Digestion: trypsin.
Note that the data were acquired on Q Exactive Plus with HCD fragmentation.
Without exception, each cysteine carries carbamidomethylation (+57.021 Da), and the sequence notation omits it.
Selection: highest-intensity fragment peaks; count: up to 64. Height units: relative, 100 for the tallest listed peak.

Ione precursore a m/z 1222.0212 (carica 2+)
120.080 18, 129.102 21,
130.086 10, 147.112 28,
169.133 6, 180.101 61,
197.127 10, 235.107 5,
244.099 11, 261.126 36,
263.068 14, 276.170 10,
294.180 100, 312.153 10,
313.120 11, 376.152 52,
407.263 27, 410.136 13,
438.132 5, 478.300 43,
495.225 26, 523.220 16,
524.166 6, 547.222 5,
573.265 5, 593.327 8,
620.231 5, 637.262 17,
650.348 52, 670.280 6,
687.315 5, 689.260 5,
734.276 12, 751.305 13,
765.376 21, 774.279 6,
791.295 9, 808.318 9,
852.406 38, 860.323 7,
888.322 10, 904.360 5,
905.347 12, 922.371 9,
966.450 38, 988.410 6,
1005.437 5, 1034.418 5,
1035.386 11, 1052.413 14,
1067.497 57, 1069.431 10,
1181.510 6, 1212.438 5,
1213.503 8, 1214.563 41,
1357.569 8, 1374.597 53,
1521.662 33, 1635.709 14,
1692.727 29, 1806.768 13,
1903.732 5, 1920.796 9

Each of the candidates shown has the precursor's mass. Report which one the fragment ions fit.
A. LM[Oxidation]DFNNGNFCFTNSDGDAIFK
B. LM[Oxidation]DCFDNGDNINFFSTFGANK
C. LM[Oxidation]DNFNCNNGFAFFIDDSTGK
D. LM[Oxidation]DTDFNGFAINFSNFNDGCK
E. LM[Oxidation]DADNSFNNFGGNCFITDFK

Candidate A. Count the b and y ions that match: 24 for A, 3 for B, 7 for C, 3 for D and 4 for E.

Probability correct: 0.99
Ions assigned:
120.08: immonium F
129.10: y1-H2O
130.09: y1-NH3
147.11: y1
197.13: b2-CH4SO
261.13: b2
263.07: int M[Oxidation]D
276.17: y2-H2O
294.18: y2
312.15: b3-CH4SO
376.15: b3
407.26: y3
410.14: int M[Oxidation]DF
478.30: y4
495.23: a4
523.22: b4
573.27: b5-CH4SO
593.33: y5
620.23: b5-NH3
637.26: b5
650.35: y6
734.28: b6-NH3
751.31: b6
765.38: y7
791.30: b7-NH3
852.41: y8
904.36: b8-H2O
905.35: b8-NH3
922.37: b8
966.45: y9
1005.44: b9-CH4SO
1052.41: b9-NH3
1067.50: y10
1069.43: b9
1212.44: b10-NH3
1213.50: p-NH3++
1214.56: y11
1357.57: y12-NH3
1374.60: y12
1521.66: y13
1635.71: y14
1692.73: y15
1806.77: y16
1920.80: y17